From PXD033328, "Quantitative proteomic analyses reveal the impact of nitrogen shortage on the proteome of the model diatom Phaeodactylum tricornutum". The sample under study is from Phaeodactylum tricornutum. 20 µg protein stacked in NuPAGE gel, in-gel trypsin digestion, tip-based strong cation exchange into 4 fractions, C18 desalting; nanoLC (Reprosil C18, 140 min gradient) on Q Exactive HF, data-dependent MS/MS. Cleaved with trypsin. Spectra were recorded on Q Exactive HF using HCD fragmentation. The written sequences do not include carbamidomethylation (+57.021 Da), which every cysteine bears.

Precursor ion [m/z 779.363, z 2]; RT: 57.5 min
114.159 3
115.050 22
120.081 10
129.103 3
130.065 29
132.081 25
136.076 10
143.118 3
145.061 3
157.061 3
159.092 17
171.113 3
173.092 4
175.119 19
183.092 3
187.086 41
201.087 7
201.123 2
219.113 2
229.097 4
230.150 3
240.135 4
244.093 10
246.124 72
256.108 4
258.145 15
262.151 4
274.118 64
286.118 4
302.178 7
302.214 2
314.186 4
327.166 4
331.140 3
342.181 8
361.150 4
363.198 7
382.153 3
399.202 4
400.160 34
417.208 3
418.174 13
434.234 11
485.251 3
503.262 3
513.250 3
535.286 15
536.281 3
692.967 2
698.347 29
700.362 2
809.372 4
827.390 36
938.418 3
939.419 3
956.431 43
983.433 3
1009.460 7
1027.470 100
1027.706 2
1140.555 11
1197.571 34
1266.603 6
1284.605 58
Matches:
- SWSGIAEEYTATSR, probability 0.99
Modifications: none; Share of listed intensity explained: 75%; Bond coverage: 12 of 13; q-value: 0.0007; Species: Phaeodactylum tricornutum; Stretches of unproven order: S1-W2
Interpreted peaks: immonium Y 136.076 | int GI-CO 143.118 | int SG 145.061 | immonium W 159.092 | int GI 171.113 | int TA 173.092 | y1 175.119 | int AE 201.087 | int SGI-H2O 240.135 | a2 246.124 | b2-H2O 256.108 | int SGI 258.145 | y2 262.151 | b2 274.118 | int WSG 331.140 | b3 361.150 | y3 363.198 | b4-H2O 400.160 | y4-NH3 417.208 | b4 418.174 | y4 434.234 | b5-H2O 513.250 | y5 535.286 | y6 698.347 | y7-H2O 809.372 | y7 827.390 | y8-H2O 938.418 | y8-H2O 13C 939.419 | y8 956.431 | y9-H2O 1009.460 | y9 1027.470 | y10 1140.555 | y11 1197.571 | y12-H2O 1266.603 | y12 1284.605